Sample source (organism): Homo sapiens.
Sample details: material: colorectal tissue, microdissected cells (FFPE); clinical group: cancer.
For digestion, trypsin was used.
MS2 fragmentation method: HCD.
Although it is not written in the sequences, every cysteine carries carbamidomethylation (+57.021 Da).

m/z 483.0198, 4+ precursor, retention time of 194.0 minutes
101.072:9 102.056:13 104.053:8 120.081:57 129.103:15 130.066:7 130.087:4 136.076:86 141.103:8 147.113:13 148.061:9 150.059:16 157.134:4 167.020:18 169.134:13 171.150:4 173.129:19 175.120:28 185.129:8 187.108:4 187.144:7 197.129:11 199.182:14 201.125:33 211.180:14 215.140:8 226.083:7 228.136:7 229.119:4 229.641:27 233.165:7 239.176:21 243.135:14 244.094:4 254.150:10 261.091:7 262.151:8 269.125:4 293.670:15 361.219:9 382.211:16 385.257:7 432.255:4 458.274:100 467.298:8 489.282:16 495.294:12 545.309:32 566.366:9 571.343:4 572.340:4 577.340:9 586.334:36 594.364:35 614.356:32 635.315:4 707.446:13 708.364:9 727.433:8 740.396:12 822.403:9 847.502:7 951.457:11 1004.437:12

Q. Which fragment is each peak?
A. 175.120 is y1+ +R; 262.151 is y2+ +S; 361.219 is y3+ +V; 458.274 is y4+ +P; 229.641 is y4++; 545.309 is y5+ +S; 708.364 is y6+ +Y; 951.457 is y8+ +EN; 382.211 is b4+; 495.294 is b5+ +L; 594.364 is b6+ +V; 707.446 is b7+ +I; 577.340 is b6-NH3+; 847.502 is b9-H2O+; 467.298 is a5+; 566.366 is a6+; 157.134 is internal-IA-CO; 169.134 is internal-PV-CO; 173.129 is internal-SL-CO; 185.129 is internal-IA; 187.108 is internal-VS; 197.129 is internal-PV; 201.125 is internal-SL; 215.140 is internal-LE-CO; 226.083 is internal-EN-H2O; 243.135 is internal-LE; 244.094 is internal-EN; 269.125 is internal-PNG; 102.056 is immonium E; 136.076 is immonium Y

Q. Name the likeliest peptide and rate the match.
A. LPNGLVIASLENYSPVSR - very strong

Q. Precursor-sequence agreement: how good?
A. Since the calculated m/z is 483.0165, the error works out to +6.9 ppm.

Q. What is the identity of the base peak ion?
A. That peak, m/z 458.274, is y4+: the last 4 residues (PVSR), charge 1+.

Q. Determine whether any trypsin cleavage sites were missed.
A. The peptide contains none.